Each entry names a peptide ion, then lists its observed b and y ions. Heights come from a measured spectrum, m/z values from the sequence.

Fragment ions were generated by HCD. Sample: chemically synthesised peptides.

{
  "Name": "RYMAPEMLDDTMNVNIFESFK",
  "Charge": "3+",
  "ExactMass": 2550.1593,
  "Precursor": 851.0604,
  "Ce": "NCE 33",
  "msms": [[147.113, 28.98, "y1"], [381.213, 29.37, "y3"], [451.212, 17.16, "b3"], [510.256, 28.25, "y4"], [522.249, 53.76, "b4"], [657.324, 49.44, "y5"], [662.289, 18.54, "b11²⁺"], [748.345, 100.00, "b6"], [770.408, 25.42, "y6"], [879.385, 98.49, "b7"], [884.451, 62.40, "y7"], [983.520, 19.42, "y8"], [992.469, 22.73, "b8"], [1097.563, 46.02, "y9"], [1107.496, 31.01, "b9"], [1222.523, 27.25, "b10"], [1228.603, 20.79, "y10"], [1323.571, 15.04, "b11"]]
}

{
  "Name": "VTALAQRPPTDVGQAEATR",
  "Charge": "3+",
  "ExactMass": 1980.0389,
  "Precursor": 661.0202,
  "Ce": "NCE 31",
  "msms": [[175.119, 4.38, "y1"], [201.123, 22.24, "b2"], [272.160, 9.33, "b3"], [347.204, 3.70, "y3"], [385.245, 5.56, "b4"], [476.246, 3.50, "y4"], [547.283, 9.20, "y5"], [621.310, 14.18, "y12²⁺"], [675.342, 4.04, "y6"], [699.360, 15.72, "y13²⁺"], [732.363, 12.17, "y7"], [740.441, 5.53, "b7"], [763.390, 41.89, "y14²⁺"], [798.908, 100.00, "y15²⁺"], [831.432, 11.27, "y8"], [855.450, 57.67, "y16²⁺"], [890.969, 91.75, "y17²⁺"], [941.492, 28.03, "y18²⁺"], [946.459, 6.70, "y9"], [1241.612, 9.73, "y12"]]
}

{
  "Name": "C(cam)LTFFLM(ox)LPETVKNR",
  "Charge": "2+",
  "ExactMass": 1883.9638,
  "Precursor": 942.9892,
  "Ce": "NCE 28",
  "msms": [[175.119, 7.89, "y1"], [274.122, 18.57, "b2"], [375.170, 24.93, "b3"], [417.257, 9.25, "y3"], [552.298, 29.76, "y9²⁺"], [669.307, 6.18, "b5"], [682.374, 9.67, "y11²⁺"], [755.908, 17.92, "y12²⁺"], [806.432, 22.18, "y13²⁺"], [843.468, 100.00, "y7"], [956.552, 35.47, "y8"], [1042.510, 7.29, "b8"], [1103.588, 40.60, "y9"], [1216.672, 27.32, "y10"], [1363.740, 10.10, "y11"]]
}

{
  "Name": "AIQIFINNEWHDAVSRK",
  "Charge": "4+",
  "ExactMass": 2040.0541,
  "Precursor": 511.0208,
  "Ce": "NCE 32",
  "msms": [[147.113, 19.56, "y1"], [185.128, 29.61, "b2"], [313.187, 51.81, "b3"], [390.246, 10.62, "y3"], [406.722, 15.26, "y7²⁺"], [426.271, 20.08, "b4"], [489.314, 6.33, "y4"], [490.248, 2.86, "y12³⁺"], [499.762, 29.10, "y8²⁺"], [539.271, 3.66, "y13³⁺"], [560.352, 18.98, "y5"], [564.283, 13.64, "y9²⁺"], [573.340, 11.41, "b5"], [621.305, 31.13, "y10²⁺"], [675.378, 27.39, "y6"], [678.326, 100.00, "y11²⁺"], [734.868, 45.70, "y12²⁺"], [808.402, 48.61, "y13²⁺"], [812.437, 24.61, "y7"], [998.517, 11.14, "y8"]]
}

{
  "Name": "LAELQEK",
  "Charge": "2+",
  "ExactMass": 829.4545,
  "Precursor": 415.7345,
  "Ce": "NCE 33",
  "msms": [[147.113, 62.79, "y1"], [185.128, 53.47, "b2"], [276.155, 29.22, "y2"], [404.214, 19.54, "y3"], [517.298, 45.17, "y4"], [646.341, 78.81, "y5"], [717.378, 100.00, "y6"]]
}

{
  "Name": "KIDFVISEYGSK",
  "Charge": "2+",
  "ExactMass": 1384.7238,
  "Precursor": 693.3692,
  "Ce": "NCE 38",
  "msms": [[147.113, 46.36, "y1"], [234.145, 34.77, "y2"], [242.186, 17.56, "b2"], [291.166, 66.33, "y3"], [357.213, 17.75, "b3"], [454.230, 100.00, "y4"], [504.282, 4.52, "b4"], [583.272, 25.36, "y5"], [603.350, 10.45, "b5"], [670.304, 68.62, "y6"], [716.434, 7.00, "b6"], [783.388, 54.96, "y7"], [882.457, 24.33, "y8"], [1029.525, 18.49, "y9"], [1144.552, 31.09, "y10"], [1257.636, 7.74, "y11"]]
}

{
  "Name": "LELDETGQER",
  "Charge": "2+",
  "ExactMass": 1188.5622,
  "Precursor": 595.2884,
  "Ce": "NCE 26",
  "msms": [[175.119, 2.96, "y1"], [243.134, 81.84, "b2"], [304.162, 3.93, "y2"], [356.218, 9.02, "b3"], [360.170, 0.76, "y6²⁺"], [417.683, 1.43, "y7²⁺"], [432.220, 2.30, "y3"], [471.245, 7.43, "b4"], [474.225, 16.87, "y8²⁺"], [489.242, 18.37, "y4"], [538.746, 3.06, "y9²⁺"], [590.289, 27.86, "y5"], [600.288, 4.33, "b5"], [701.335, 3.27, "b6"], [719.332, 26.39, "y6"], [834.359, 53.03, "y7"], [947.443, 100.00, "y8"], [1015.458, 0.58, "b9"], [1076.485, 11.27, "y9"]]
}

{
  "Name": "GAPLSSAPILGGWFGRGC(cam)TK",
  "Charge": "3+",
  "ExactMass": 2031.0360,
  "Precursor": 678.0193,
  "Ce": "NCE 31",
  "msms": [[129.066, 1.92, "b2"], [147.113, 4.33, "y1"], [226.119, 12.70, "b3"], [248.160, 1.96, "y2"], [426.235, 2.30, "b5"], [465.213, 1.46, "y4"], [506.245, 1.34, "y8²⁺"], [563.267, 4.34, "y10²⁺"], [619.809, 14.56, "y11²⁺"], [676.351, 30.08, "y12²⁺"], [678.335, 25.85, "y6"], [724.877, 77.93, "y13²⁺"], [760.396, 16.83, "y14²⁺"], [803.912, 26.95, "y15²⁺"], [825.404, 9.22, "y7"], [847.428, 100.00, "y16²⁺"], [903.970, 27.12, "y17²⁺"], [952.496, 6.34, "y18²⁺"], [1011.483, 3.82, "y8"], [1068.504, 5.19, "y9"], [1125.526, 26.73, "y10"], [1238.610, 10.47, "y11"], [1448.747, 3.79, "y13"]]
}

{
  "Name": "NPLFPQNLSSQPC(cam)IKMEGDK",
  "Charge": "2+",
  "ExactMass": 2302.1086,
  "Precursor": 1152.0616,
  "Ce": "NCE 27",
  "msms": [[212.103, 30.40, "b2"], [325.187, 70.70, "b3"], [472.255, 63.23, "b4"], [579.244, 13.11, "y5"], [707.339, 14.99, "y6"], [916.438, 79.69, "y16²⁺"], [924.494, 11.49, "b8"], [989.972, 49.34, "y17²⁺"], [1077.507, 47.49, "y9"], [1079.009, 25.68, "b19²⁺"], [1095.040, 29.81, "y19²⁺"], [1292.597, 13.26, "y11"], [1379.629, 21.40, "y12"], [1492.713, 15.47, "y13"], [1831.868, 100.00, "y16"], [1978.936, 13.38, "y17"]]
}